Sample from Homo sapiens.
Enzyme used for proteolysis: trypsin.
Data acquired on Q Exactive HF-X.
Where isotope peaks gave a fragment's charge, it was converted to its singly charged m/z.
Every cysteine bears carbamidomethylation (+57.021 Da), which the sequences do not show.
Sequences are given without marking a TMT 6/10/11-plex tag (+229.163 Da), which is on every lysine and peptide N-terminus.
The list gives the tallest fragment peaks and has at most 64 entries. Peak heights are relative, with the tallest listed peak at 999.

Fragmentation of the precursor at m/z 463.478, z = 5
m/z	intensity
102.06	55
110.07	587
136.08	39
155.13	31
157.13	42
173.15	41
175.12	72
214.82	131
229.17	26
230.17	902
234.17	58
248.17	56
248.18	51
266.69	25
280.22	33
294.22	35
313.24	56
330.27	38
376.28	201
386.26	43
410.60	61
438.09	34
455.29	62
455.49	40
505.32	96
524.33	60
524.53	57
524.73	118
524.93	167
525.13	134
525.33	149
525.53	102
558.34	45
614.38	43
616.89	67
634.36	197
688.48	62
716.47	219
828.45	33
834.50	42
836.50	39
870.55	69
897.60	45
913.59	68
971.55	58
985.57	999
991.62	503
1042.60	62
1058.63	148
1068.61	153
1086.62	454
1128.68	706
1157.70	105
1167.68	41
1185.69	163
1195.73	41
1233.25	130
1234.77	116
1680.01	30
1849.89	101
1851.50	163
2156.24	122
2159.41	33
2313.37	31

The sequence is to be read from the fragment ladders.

Precursor m/z = 463.478, charge = 5+, neutral mass = 2312.354 Da.

With water plus a proton (19.018) as the starting point, the y ladder from the C-terminus reads:
y1 376.28: +357.26 = K(+229.16)
y2 505.32: +129.04 = E
y3 634.36: +129.04 = E
y4 991.62: +357.26 = K(+229.16)
y5 1128.68: +137.06 = H
Step from the final y ion to the whole peptide (MH+): 1184.68 = an unassigned stretch

Here is the b series, read from the N-terminus and starting from a proton (1.007):
b2 716.47: +715.46 = a mass that would fit E + K(+229.16), after taking off the terminal +229.16
b4 870.55: +154.08 = a mass that would fit G + P
b5 985.57: +115.02 = D
b6 1086.62: +101.05 = T
b7 1185.69: +99.07 = V
b9 1680.01: +494.32 = a mass that would fit H + K(+229.16)
Subtract the last b ion from the whole peptide (MH+, less water): 615.34 = an unassigned stretch

Putting the steps together: [715.46][154.08]DTVHKEEK. This is not a full sequence.

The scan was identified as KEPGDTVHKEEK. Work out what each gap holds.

715.46 = (tmt)-K(tmt)E (calculated 715.463)
154.08 = PG (calculated 154.074)
Total: 2312.351 Da calculated, 2312.354 Da from the precursor.

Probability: 0.99
Peak identities: 102.06 E immonium, 110.07 H immonium, 230.17 intact tag, 294.22 b1 2+, 376.28 y1, 505.32 y2, 614.38 y6 2+, 634.36 y3, 688.48 a2, 716.47 b2, 870.55 b4, 985.57 b5, 991.62 y4, 1058.63 a6, 1068.61 b6-H2O, 1086.62 b6, 1128.68 y5, 1157.70 a7, 1167.68 b7-H2O, 1185.69 b7, 1680.01 b9, 2313.37 precursor